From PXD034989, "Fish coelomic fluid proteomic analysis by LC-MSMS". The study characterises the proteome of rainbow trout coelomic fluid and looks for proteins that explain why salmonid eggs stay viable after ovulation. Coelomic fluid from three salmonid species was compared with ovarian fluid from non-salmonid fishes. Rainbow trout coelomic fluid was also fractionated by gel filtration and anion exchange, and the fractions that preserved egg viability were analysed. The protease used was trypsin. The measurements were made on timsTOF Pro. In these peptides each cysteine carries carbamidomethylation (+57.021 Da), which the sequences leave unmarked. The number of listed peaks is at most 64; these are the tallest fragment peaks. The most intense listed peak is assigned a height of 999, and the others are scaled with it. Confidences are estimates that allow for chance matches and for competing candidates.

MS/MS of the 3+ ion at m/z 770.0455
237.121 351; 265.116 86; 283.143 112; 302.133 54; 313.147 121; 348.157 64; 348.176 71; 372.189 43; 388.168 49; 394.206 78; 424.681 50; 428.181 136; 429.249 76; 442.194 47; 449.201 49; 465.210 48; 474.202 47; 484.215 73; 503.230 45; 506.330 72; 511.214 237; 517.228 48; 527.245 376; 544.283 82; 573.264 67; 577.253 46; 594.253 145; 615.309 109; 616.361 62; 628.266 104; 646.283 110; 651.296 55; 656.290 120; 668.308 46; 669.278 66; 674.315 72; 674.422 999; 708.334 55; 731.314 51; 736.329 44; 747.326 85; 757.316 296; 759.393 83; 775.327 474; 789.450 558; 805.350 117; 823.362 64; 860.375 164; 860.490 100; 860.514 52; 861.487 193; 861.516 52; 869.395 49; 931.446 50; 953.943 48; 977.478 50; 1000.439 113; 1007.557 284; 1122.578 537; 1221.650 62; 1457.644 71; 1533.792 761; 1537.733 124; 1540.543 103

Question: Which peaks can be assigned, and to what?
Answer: y4 506.33 | y6 674.42 | y7 789.45 | y8 860.49 | y9 1007.56 | y10 1122.58 | y11 1221.65 | y14 1533.79 | b2 265.12 | b3 428.18 | b5 646.28 | b6 775.33 | b8 1000.44 | b6-H2O 757.32 | a2 237.12 | internal SVD 302.13 | internal PQS 313.15 | internal FAE 348.16 | internal PAFL 429.25 | internal EPQS 442.19 | internal SVDF 449.20 | internal YYF 474.20 | internal YFAE 511.21 | internal PQSVD 527.25 | internal PQSVDF 674.32

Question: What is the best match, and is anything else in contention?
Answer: TYYFAEPQSVDFADPAFLVK 99%

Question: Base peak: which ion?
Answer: The identity of the m/z 674.422 peak is y6: the last 6 residues (PAFLVK), charge 1+.

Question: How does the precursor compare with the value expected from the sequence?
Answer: That is an error of +2.0 ppm, since the calculated m/z is 770.0439.

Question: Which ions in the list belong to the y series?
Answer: y4, y6, y7, y8, y9, y10, y11 and y14.

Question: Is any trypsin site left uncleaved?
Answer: No.